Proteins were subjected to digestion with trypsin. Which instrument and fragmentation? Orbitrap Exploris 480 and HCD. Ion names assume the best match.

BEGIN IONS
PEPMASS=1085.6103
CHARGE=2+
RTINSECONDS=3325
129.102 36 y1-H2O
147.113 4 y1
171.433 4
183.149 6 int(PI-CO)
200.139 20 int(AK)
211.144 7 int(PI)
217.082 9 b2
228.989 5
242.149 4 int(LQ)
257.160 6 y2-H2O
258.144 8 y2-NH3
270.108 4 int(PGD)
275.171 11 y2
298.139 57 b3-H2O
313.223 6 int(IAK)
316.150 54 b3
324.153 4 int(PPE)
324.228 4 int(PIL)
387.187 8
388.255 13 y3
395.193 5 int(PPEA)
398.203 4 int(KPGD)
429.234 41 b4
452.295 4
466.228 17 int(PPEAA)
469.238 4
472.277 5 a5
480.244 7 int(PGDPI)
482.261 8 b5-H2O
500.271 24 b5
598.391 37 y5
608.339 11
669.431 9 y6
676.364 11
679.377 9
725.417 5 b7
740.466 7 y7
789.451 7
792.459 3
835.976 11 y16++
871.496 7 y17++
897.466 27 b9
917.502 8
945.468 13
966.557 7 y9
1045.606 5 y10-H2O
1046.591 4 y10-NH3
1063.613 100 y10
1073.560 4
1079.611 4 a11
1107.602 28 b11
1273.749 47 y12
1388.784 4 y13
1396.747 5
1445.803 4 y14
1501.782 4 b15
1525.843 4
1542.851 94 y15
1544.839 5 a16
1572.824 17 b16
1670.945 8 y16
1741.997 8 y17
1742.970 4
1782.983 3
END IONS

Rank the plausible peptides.
DTVIAKPGDPIPPEAAPILQK - 99%